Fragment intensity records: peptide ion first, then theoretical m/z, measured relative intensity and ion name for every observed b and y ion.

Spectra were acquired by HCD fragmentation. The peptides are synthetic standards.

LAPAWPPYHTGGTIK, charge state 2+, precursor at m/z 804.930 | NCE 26
peak 1424.732 / 2 (y13)
peak 1327.679 / 2 (y12)
peak 1256.642 / 7 (y11)
peak 1070.563 / 100 (y10)
peak 973.510 / 8 (y9)
peak 748.388 / 4 (y14++)
peak 712.870 / 67 (y13++)
peak 636.350 / 2 (b6)
peak 628.825 / 10 (y11++)
peak 539.298 / 25 (b5)
peak 535.785 / 16 (y10++)
peak 353.218 / 9 (b4)
peak 282.181 / 3 (b3)
peak 185.128 / 1 (b2)

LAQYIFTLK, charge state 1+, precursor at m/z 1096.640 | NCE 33
peak 983.556 / 4 (y8)
peak 912.519 / 10 (y7)
peak 837.451 / 13 (b7)
peak 784.460 / 20 (y6)
peak 736.403 / 15 (b6)
peak 621.397 / 26 (y5)
peak 589.334 / 39 (b5)
peak 508.313 / 80 (y4)
peak 476.250 / 100 (b4)
peak 361.245 / 31 (y3)
peak 313.187 / 99 (b3)
peak 260.197 / 14 (y2)
peak 185.128 / 8 (b2)
peak 147.113 / 10 (y1)

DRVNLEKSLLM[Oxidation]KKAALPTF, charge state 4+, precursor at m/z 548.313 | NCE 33
peak 914.030 / 4 (b16++)
peak 857.488 / 5 (b15++)
peak 855.468 / 6 (b7)
peak 821.969 / 1 (b14++)
peak 727.373 / 21 (b6)
peak 722.403 / 2 (b12++)
peak 675.722 / 14 (b18+++)
peak 642.040 / 5 (b17+++)
peak 609.689 / 64 (b16+++)
peak 607.350 / 1 (y16+++)
peak 598.331 / 14 (b5)
peak 584.838 / 6 (b10++)
peak 571.994 / 8 (b15+++)
peak 548.308 / 26 (y5)
peak 528.296 / 14 (b9++)
peak 524.636 / 3 (b13+++)
peak 485.247 / 12 (b4)
peak 477.271 / 1 (y4)
peak 471.754 / 13 (b8++)
peak 428.238 / 2 (b7++)
peak 371.204 / 2 (b3)
peak 364.187 / 13 (y3)
peak 272.135 / 3 (b2)
peak 267.134 / 9 (y2)
peak 166.086 / 100 (y1)

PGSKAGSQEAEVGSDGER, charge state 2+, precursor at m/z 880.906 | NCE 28
peak 1400.629 / 33 (b15)
peak 1391.603 / 67 (y14)
peak 1320.566 / 67 (y13)
peak 1141.548 / 33 (b12)
peak 919.412 / 33 (y9)
peak 719.332 / 33 (y7)
peak 620.263 / 67 (y6)
peak 441.246 / 33 (b5)
peak 370.208 / 67 (b4)
peak 361.183 / 100 (y3)

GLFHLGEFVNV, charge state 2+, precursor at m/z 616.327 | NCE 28
peak 1114.568 / 20 (b10)
peak 1061.542 / 1 (y9)
peak 1000.525 / 83 (b9)
peak 901.457 / 100 (b8)
peak 754.388 / 37 (b7)
peak 625.346 / 6 (b6)
peak 568.324 / 18 (b5)
peak 557.788 / 2 (b10++)
peak 500.766 / 6 (b9++)
peak 478.266 / 3 (y4)
peak 455.240 / 10 (b4)
peak 451.232 / 9 (b8++)
peak 331.198 / 4 (y3)
peak 318.181 / 1 (b3)
peak 232.129 / 61 (y2)
peak 171.113 / 3 (b2)
peak 118.086 / 8 (y1)